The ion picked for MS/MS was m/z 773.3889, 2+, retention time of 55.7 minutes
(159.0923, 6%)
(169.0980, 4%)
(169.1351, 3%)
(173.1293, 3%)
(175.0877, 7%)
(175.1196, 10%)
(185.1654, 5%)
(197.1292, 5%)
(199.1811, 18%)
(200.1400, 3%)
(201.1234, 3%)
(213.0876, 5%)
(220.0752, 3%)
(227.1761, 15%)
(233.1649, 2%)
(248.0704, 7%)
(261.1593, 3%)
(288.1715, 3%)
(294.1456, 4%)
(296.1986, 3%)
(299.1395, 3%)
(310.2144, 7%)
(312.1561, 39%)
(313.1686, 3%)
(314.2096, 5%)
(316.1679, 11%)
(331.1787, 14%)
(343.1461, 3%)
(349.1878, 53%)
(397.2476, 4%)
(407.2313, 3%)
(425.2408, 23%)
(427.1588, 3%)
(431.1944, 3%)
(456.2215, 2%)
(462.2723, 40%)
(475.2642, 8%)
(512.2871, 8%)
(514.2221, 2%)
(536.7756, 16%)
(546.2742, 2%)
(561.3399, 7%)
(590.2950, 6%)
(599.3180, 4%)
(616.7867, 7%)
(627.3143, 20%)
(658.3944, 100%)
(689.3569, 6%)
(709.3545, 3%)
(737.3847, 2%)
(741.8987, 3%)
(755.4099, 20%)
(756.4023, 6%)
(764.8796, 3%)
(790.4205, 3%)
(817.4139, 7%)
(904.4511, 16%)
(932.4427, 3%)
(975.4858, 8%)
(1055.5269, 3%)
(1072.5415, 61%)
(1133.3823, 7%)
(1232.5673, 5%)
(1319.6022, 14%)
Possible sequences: {"LLSC[Carbamidomethyl]PASQVDSNVR": 0.99}
Mods: carbamidomethylation on C4
Calculated mass: 1544.7617 Da
Precursor mass error: +1.0 ppm
Cleavages seen: 10 of 13
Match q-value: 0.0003
Protein match: Uncharacterized protein (A0A8R2M6T6)
Protein positions: 766-779
Species: Bombyx mori
Measured neutral mass: 1544.763 Da
Fragment matches: y1+ 175.1196, y4+ 475.2642, y5+ 590.2950, y6+ 689.3569, y7+ 817.4139, y8+ 904.4511, y9+ 975.4858, y10+ 1072.5415, y10++ 536.7756, y11+ 1232.5673, y11++ 616.7867, y12+ 1319.6022, b2+ 227.1761, b3+ 314.2096, y10-NH3+ 1055.5269, b3-H2O+ 296.1986, b4-H2O+ 456.2215, a2+ 199.1811, precursor-NH3++ 764.8796

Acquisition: The sample material stems from Bombyx mori. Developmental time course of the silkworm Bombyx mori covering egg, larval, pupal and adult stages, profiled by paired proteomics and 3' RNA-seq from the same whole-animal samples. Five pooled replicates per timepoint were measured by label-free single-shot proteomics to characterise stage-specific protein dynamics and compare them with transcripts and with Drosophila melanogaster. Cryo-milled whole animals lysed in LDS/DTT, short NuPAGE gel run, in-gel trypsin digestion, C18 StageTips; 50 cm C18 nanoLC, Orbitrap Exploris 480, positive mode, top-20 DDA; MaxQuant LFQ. Recorded for this sample: material: whole animal; time: pupa, day 3 post-pupation; stage: pupa. Cleaved with trypsin. The fragmentation method was HCD, and the measurements were made on Orbitrap Exploris 480.